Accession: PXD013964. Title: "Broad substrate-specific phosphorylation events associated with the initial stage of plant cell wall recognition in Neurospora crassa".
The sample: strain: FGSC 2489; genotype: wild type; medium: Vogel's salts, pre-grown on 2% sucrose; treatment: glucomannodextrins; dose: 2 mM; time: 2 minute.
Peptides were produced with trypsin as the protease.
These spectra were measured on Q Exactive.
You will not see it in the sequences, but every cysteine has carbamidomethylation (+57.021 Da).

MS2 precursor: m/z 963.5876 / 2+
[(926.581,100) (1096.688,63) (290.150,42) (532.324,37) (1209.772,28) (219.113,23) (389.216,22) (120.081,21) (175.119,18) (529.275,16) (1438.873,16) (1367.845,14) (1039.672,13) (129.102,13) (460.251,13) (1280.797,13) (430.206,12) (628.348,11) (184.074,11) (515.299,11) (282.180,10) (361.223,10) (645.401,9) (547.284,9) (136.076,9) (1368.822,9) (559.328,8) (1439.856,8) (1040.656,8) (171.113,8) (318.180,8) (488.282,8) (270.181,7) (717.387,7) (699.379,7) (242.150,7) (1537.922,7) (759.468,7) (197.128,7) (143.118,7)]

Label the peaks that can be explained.
175.119	y1
532.324	y4
645.401	y5
926.581	y8
1039.672	y9
1096.688	y10
1209.772	y11
1280.797	y12
1367.845	y13
1438.873	y14
1537.922	y15
219.113	b2
290.150	b3
389.216	b4
488.282	b5
559.328	b6
717.387	b8
515.299	y4-NH3
628.348	b7-H2O
699.379	b8-H2O
361.223	a4
143.118	AV-CO internal
171.113	AV internal
242.150	ALG internal
270.181	AVV internal
282.180	IPA internal
318.180	FAV internal
120.081	Imm-F

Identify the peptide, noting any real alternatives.
AFAVVASALGIPALLPFLR
Certainty: near certain, 99%

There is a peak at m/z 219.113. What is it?
m/z 219.113 is assigned as b2, that is, the first 2 residues (AF), charge 1+.

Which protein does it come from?
U2 snRNP component prp10 (NCU03042, Q7SDG6), residues 545 to 563.